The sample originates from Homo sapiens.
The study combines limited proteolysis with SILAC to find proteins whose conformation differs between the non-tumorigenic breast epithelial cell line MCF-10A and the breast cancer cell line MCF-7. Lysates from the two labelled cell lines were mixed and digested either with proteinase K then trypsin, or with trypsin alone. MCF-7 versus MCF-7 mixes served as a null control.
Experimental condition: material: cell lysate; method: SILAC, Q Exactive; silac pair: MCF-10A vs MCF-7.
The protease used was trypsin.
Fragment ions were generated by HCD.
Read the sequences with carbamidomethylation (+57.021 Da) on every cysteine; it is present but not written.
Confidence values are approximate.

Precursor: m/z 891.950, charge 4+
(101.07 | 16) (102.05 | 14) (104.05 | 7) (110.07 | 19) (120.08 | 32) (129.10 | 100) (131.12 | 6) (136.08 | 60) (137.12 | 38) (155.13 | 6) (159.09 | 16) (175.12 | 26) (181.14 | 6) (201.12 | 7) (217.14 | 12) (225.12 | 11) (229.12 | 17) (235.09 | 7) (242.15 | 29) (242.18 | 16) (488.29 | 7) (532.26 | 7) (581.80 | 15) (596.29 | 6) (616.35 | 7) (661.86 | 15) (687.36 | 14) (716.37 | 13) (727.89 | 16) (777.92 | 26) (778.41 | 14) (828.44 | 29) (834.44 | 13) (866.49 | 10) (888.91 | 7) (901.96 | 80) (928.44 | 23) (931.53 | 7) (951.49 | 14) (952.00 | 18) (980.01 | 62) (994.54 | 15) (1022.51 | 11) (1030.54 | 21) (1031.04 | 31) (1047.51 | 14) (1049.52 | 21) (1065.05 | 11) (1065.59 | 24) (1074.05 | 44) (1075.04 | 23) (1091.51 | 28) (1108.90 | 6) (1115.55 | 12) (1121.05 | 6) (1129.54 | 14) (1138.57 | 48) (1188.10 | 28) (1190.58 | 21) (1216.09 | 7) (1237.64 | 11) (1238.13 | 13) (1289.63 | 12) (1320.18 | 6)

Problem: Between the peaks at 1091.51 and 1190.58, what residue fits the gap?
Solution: Spacing 99.07 -> valine (V), residue mass 99.07.

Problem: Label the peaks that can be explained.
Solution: 175.12 y1 +R, 488.29 y5, 616.35 y6 +Q, 866.49 y8 +HL, 994.54 y10 +GA, 1065.59 y11 +A, 661.86 y13(2+) +EK, 777.92 y15(2+) +TM, 828.44 y16(2+) +T, 901.96 y17(2+) +F, 951.49 y18(2+) +V, 980.01 y19(2+) +G, 1030.54 y20(2+) +T, 687.36 y20(3+), 1074.05 y21(2+) +S, 716.37 y21(3+), 1138.57 y22(2+) +E, 1188.10 y23(2+) +V, 1237.64 y24(2+) +V, 242.18 b2 +IK, 928.44 b9, 1091.51 b10 +Y, 1190.58 b11 +V, 1289.63 b12 +V, 1065.05 y21-18(2+), 1047.51 b20-18(2+), 201.12 internal VE-28, 229.12 internal VE, 242.15 internal LQ, 101.07 imm(Q), 102.05 imm(E), 104.05 imm(M), 110.07 imm(H), 120.08 imm(F), 136.08 imm(Y), 159.09 imm(W), 952.00 y18(2+) iso1, 1031.04 y20(2+) iso1

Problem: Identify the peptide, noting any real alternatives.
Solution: IKWGDAGAEYVVESTGVFTTMEKAGAHLQGGAKR
Confidence: high

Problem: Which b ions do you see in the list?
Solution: b2, b9, b10, b11 and b12.

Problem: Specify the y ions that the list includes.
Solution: y1, y5, y6, y8, y10, y11, y13, y15, y16, y17, y18, y19, y20, y21, y22, y23 and y24.

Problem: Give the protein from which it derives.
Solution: Glyceraldehyde-3-phosphate dehydrogenase (GAPDH, P04406), residues 85 to 118.